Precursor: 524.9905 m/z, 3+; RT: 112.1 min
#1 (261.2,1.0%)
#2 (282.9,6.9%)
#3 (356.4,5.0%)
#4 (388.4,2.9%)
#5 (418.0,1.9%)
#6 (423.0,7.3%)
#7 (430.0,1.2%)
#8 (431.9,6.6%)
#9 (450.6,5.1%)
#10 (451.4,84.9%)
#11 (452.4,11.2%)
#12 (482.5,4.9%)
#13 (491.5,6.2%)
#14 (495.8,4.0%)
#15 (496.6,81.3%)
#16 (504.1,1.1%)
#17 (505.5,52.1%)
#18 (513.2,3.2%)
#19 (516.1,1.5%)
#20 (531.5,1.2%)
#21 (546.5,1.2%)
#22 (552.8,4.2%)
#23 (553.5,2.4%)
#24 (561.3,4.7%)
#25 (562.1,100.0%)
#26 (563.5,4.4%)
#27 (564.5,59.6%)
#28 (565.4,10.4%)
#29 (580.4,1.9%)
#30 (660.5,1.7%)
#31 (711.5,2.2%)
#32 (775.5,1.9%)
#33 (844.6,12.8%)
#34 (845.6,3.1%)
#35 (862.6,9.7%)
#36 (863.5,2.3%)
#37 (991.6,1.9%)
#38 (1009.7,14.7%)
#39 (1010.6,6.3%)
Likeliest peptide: (tmtpro)-ILEDSFLK(tmtpro) (0.99)
Molecular formula: C61[13C]14H123N11[15N]4O20 | Monoisotopic mass: 1571.9420 Da | Precursor error: +4.9 ppm | Share of listed intensity explained: 91% | Cleavages seen: 6 of 7 | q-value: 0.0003 | Order taken from the database: I1-L2
What each peak is:
- 282.9: y2++
- 356.4: y3++
- 388.4: b4++
- 423.0: b5-H2O++
- 431.9: b5++
- 451.4: y1
- 452.4: y1 13C
- 496.6: b6-H2O++
- 505.5: b6++
- 531.5: b2
- 552.8: b7-H2O++
- 562.1: b7++
- 564.5: y2
- 565.4: y2 13C
- 660.5: b3
- 711.5: y3
- 775.5: b4
- 844.6: b5-H2O
- 845.6: b5-H2O 13C
- 862.6: b5
- 863.5: b5 13C
- 1009.7: b6
- 1010.6: b6 13C

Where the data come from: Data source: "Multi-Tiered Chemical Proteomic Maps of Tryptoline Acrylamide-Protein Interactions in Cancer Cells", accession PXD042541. Material from Homo sapiens was analysed. Recorded for this sample: strain: Ramos; material: cells. Protein digestion was performed with trypsin. The spectra were recorded with CID fragmentation. The fragment scans are low resolution (about ±0.5 m/z).